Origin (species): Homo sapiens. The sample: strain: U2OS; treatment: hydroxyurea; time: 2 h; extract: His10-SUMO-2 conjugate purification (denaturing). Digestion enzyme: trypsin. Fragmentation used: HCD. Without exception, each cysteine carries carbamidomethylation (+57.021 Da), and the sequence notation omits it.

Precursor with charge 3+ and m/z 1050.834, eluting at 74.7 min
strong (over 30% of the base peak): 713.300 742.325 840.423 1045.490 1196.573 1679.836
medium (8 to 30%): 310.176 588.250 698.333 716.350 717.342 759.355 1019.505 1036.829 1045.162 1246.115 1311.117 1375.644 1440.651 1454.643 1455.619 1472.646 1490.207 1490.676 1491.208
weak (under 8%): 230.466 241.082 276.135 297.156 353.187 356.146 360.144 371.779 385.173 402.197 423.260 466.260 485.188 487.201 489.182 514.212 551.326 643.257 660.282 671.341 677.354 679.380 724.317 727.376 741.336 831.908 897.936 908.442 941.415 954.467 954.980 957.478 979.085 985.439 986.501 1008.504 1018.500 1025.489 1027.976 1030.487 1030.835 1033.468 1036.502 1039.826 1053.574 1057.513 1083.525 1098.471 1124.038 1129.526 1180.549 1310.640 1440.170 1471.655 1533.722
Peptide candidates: {"[Carbamyl]-KTEEEVPEEELDPEERDNFLQQLYK": "firm, 99%"}
Formula: C136H208N34O52; Calculated monoisotopic mass: 3149.4677 Da; Matched intensity: 62%; Taxon: Homo sapiens; Residues the ladder does not order: T2-E3, P7-E8, P13-E14, E15-D17, N18-L20, Y24-K25
Matched peaks: 310.176 -> y2; 423.260 -> y3; 551.326 -> y4; 679.380 -> y5; 1053.574 -> y8; 727.376 -> y11²⁺; 1679.836 -> y13; 840.423 -> y13²⁺; 897.936 -> y14²⁺; 954.467 -> y15²⁺; 1083.525 -> y17²⁺; 1196.573 -> y19²⁺; 1246.115 -> y20²⁺; 1310.640 -> y21²⁺; 1490.207 -> y24²⁺; 402.197 -> b3; 660.282 -> b5; 759.355 -> b6; 985.439 -> b8; 1471.655 -> b12; 831.908 -> y13-NH3²⁺; 385.173 -> b3-NH3; 514.212 -> b4-NH3; 643.257 -> b5-NH3; 741.336 -> b6-H2O; 742.325 -> b6-NH3; 1454.643 -> b12-NH3; 1045.162 -> precursor-NH3³⁺; 356.146 -> PEE internal; 485.188 -> PEEE internal; 487.201 -> EEEV internal; 489.182 -> TEEE internal; 713.300 -> PEEELD internal; 1045.490 -> precursor-NH3³⁺ isotope; 1472.646 -> b12 isotope